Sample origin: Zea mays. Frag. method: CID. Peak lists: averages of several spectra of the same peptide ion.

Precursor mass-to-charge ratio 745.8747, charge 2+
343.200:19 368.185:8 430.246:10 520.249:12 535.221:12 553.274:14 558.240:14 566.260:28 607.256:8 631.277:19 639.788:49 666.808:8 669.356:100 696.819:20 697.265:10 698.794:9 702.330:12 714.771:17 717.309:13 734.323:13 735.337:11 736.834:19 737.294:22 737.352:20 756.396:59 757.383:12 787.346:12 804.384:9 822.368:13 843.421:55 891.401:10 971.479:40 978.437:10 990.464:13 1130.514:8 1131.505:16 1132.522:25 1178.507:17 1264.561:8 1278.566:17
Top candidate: VLFC[+57.0215]QSSPASAPAR, 99%
PTMs: carbamidomethylation on C4
Calculated monoisotopic mass: 1489.7347 Da
Explained intensity: 61%
Cleavages seen: 8 of 13
Residues whose order the peaks leave open: V1-L2, P8-A9, S10-A11, P12-R14
Annotation:
343.200 19 y3
368.185 8 none
430.246 10 none
520.249 12 b4
535.221 12 none
553.274 14 none
558.240 14 none
566.260 28 y11++
607.256 8 none
631.277 19 b5-NH3
639.788 49 y12++
666.808 8 none
669.356 100 y7
696.819 20 none
697.265 10 none
698.794 9 none
702.330 12 none
714.771 17 none
717.309 13 none
734.323 13 none
735.337 11 b6
736.834 19 none
737.294 22 none
737.352 20 precursor-NH3++
756.396 59 y8
757.383 12 none
787.346 12 none
804.384 9 none
822.368 13 b7
843.421 55 y9
891.401 10 none
971.479 40 y10
978.437 10 none
990.464 13 b9
1130.514 8 b11-H2O
1131.505 16 y11
1132.522 25 none
1178.507 17 none
1264.561 8 none
1278.566 17 y12